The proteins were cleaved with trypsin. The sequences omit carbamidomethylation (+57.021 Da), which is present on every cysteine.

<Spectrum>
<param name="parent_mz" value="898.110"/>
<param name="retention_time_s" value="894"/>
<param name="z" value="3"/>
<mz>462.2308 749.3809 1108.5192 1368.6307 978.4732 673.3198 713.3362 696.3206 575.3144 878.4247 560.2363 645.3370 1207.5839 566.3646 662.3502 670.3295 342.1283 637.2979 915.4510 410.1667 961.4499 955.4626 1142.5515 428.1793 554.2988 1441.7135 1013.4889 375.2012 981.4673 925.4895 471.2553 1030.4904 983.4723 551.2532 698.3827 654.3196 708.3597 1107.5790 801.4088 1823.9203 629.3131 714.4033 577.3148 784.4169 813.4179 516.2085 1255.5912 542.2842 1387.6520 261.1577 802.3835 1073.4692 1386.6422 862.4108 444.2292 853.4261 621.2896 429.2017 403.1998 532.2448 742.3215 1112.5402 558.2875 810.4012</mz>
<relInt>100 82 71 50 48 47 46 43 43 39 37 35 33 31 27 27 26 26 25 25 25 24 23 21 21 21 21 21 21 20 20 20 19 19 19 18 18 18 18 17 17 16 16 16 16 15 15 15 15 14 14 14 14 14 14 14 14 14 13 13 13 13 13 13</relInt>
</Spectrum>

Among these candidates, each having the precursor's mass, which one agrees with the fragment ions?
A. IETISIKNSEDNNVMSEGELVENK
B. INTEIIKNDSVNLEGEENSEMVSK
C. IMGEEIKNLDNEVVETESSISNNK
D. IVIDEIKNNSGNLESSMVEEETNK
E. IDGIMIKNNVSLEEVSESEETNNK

Option: C; peptide: IMGEEIKNLDNEVVETESSISNNK.

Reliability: very high, 99%
Fragment annotation: 462.2308 is y(4) | 749.3809 is y(7) | 1108.5192 is y(10) | 1368.6307 is b(12)-H2O | 673.3198 is b(6) | 575.3144 is y(5) | 878.4247 is y(8) | 560.2363 is b(5) | 1207.5839 is y(11) | 662.3502 is y(6) | 915.4510 is b(8) | 961.4499 is y(9)-H2O | 375.2012 is y(3) | 471.2553 is internal KNLD | 801.4088 is b(7) | 629.3131 is b(11) 2+ | 1387.6520 is b(12) iso1 | 261.1577 is y(2) | 1386.6422 is b(12) | 429.2017 is internal GEEI | 532.2448 is a(5) | 558.2875 is y(5)-NH3